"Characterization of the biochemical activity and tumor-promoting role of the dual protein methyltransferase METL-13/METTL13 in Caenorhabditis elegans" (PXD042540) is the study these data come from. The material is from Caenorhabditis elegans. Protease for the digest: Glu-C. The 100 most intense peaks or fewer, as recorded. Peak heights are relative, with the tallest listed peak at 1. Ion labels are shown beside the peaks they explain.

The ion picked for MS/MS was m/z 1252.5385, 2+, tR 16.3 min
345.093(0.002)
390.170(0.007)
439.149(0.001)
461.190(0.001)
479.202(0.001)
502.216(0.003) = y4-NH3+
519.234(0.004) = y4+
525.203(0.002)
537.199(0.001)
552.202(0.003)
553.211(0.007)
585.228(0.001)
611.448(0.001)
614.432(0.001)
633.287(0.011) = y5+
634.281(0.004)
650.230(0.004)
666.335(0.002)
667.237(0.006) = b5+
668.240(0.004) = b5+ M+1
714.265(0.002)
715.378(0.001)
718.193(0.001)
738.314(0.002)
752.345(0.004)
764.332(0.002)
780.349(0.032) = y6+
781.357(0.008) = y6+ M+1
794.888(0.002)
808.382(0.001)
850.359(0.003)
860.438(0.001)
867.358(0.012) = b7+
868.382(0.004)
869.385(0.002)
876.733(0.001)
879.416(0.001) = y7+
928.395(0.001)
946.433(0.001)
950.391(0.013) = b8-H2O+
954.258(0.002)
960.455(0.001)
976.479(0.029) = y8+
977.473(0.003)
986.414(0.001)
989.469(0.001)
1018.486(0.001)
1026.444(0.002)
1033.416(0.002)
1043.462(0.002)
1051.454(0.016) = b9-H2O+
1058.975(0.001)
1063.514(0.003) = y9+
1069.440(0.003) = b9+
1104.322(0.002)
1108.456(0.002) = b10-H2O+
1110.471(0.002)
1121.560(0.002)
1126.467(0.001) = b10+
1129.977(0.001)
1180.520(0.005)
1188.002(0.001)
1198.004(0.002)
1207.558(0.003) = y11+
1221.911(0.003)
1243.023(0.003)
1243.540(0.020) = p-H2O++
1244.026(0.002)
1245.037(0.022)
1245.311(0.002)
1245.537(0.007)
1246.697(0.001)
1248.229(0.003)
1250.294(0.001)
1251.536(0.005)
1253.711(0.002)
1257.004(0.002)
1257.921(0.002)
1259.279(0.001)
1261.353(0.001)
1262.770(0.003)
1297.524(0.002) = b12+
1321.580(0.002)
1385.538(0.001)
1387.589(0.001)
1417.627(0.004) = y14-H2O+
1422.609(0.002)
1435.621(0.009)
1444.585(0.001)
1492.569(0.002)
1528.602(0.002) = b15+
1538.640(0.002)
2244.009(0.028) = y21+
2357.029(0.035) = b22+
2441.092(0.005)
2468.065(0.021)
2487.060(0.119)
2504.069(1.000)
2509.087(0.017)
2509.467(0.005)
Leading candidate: (+42.01)-AM(+15.99)QYDLSTTGGNSGSPVFNEKNE (0.35); else anything else (0.65)